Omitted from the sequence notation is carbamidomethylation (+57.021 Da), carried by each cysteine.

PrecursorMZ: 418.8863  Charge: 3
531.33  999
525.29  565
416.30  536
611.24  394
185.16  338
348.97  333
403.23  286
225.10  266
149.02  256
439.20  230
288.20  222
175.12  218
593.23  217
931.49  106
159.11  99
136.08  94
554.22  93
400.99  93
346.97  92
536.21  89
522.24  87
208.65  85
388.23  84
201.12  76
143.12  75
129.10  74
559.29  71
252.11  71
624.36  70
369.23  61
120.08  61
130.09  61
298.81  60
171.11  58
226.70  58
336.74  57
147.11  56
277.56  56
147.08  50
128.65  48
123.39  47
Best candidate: HSVDDGLDLRK
P(correct): 99%
Competing matches: none found
PTMs: none
Calculated monoisotopic mass: 1253.6364 Da
Intensity explained: 49%
Neutral mass: 1253.637 Da
What each peak is: y4+ = 531.33, y3+ = 416.30, b6+ = 611.24, b2+ = 225.10, b4+ = 439.20, b6-H2O+ = 593.23, y8+ = 931.49, b5+ = 554.22, b5-H2O+ = 536.21, y3++ = 208.65, GL-CO internal = 143.12, y1-H2O+ = 129.10, y10++ = 559.29, y1-NH3+ = 130.09, GL internal = 171.11, y1+ = 147.11

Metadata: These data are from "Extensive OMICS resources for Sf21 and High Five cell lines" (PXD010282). The study's record names Spodoptera frugiperda and Trichoplusia ni. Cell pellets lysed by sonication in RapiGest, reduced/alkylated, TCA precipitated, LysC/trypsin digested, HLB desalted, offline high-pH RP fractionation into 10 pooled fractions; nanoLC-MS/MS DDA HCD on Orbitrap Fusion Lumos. Sample details: strain: High Five; material: cells; extract: tryptic peptides, high pH reversed-phase prefractionated; method: MaxQuant Andromeda peak list, HCD FTMS. The protein sample was treated with trypsin for digestion. Fragments with a clear isotope pattern were recalculated as singly charged ions.